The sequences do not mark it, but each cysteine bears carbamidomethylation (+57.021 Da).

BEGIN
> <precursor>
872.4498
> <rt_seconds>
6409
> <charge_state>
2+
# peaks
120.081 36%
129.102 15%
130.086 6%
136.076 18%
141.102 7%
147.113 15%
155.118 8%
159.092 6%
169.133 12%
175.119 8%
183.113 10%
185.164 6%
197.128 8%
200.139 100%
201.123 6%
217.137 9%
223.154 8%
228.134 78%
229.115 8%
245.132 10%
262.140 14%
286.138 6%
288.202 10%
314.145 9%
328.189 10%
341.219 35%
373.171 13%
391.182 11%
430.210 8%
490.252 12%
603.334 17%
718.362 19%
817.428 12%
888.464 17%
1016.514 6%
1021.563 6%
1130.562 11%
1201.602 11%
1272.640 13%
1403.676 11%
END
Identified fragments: y1 +K = 147.11; y2 +D = 262.14; y3 +E = 391.18; y4 +V = 490.25; y5 +L = 603.33; y6 +D = 718.36; y7 +V = 817.43; y8 +A = 888.46; y9 +Q = 1016.51; y10 +N = 1130.56; y11 +A = 1201.60; y12 +A = 1272.64; y13 +M = 1403.68; b2 +NI = 228.13; b3 +I = 341.22; y1-H2O = 129.10; y1-NH3 = 130.09; y3-H2O = 373.17; a2 = 200.14; IM-CO internal = 217.14; IM internal = 245.13; AVD internal = 286.14; ANQ internal = 314.15
Possible peptides: {"NIIMAANQAVDLVEDK": "99%"}
Modified residues: none
Molecular formula: C74H126N20O26S
Monoisotopic mass: 1742.8873 Da
Error: -1.3 ppm
Bond coverage: 14 of 15
Order not fixed by the main ion series: N1-I2

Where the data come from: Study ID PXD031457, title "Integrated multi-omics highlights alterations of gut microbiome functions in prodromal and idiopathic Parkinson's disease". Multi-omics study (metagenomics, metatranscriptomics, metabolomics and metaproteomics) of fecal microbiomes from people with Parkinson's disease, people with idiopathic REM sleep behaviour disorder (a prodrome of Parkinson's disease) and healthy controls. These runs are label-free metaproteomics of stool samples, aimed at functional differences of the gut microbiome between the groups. Peptides were produced with trypsin as the protease. The instrument in this experiment was Q Exactive HF.